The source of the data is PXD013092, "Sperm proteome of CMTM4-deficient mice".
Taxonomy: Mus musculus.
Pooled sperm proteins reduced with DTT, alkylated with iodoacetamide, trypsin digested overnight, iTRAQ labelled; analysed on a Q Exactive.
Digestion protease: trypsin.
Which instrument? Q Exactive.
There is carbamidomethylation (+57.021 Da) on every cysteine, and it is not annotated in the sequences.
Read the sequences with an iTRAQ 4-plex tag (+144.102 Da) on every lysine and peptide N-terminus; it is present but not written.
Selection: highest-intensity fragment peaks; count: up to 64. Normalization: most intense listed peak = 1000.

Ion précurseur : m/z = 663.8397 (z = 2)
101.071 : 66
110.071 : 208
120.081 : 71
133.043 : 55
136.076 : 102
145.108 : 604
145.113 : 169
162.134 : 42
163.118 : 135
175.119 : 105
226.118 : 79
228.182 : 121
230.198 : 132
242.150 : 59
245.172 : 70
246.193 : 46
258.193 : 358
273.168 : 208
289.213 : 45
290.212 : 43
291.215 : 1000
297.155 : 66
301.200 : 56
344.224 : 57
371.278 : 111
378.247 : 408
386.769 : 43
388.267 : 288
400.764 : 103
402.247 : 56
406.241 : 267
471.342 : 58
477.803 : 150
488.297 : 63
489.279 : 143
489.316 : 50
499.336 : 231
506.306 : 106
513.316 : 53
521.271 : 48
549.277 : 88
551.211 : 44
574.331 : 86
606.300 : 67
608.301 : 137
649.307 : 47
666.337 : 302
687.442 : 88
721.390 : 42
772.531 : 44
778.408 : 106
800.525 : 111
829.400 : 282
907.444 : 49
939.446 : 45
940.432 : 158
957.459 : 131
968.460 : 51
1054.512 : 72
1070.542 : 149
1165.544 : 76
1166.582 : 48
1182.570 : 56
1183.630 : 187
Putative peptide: QFEGLSDDK
Match confidence: very high, 99%
Close rivals: none found
Modified residues: only the fixed ones
Molecular formula: C52[13C]6H91N13[15N]2O20
Precursor error: -4.4 ppm
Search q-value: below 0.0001
Protein match: Erlin-2 (Erlin2, Q8BFZ9)
Location: 315-323
Organism: Mus musculus
Measured neutral mass: 1325.665 Da
Order taken from the database: none
Annotated peaks:
101.071 : 66 <Imm-Q>
110.071 : 208 <?>
120.081 : 71 <Imm-F>
133.043 : 55 <?>
136.076 : 102 <?>
145.108 : 604 <whole tag>
145.113 : 169 <?>
162.134 : 42 <?>
163.118 : 135 <?>
175.119 : 105 <?>
226.118 : 79 <?>
228.182 : 121 <?>
230.198 : 132 <?>
242.150 : 59 <?>
245.172 : 70 <a1>
246.193 : 46 <?>
258.193 : 358 <?>
273.168 : 208 <b1>
289.213 : 45 <?>
290.212 : 43 <?>
291.215 : 1000 <y1>
297.155 : 66 <?>
301.200 : 56 <?>
344.224 : 57 <?>
371.278 : 111 <?>
378.247 : 408 <?>
386.769 : 43 <?>
388.267 : 288 <?>
400.764 : 103 <?>
402.247 : 56 <?>
406.241 : 267 <y2>
471.342 : 58 <?>
477.803 : 150 <?>
488.297 : 63 <?>
489.279 : 143 <?>
489.316 : 50 <?>
499.336 : 231 <?>
506.306 : 106 <?>
513.316 : 53 <?>
521.271 : 48 <y3>
549.277 : 88 <b3>
551.211 : 44 <?>
574.331 : 86 <?>
606.300 : 67 <b4>
608.301 : 137 <y4>
649.307 : 47 <?>
666.337 : 302 <?>
687.442 : 88 <?>
721.390 : 42 <y5>
772.531 : 44 <?>
778.408 : 106 <y6>
800.525 : 111 <?>
829.400 : 282 <?>
907.444 : 49 <y7>
939.446 : 45 <?>
940.432 : 158 <?>
957.459 : 131 <?>
968.460 : 51 <?>
1054.512 : 72 <y8>
1070.542 : 149 <?>
1165.544 : 76 <?>
1166.582 : 48 <?>
1182.570 : 56 <?>
1183.630 : 187 <?>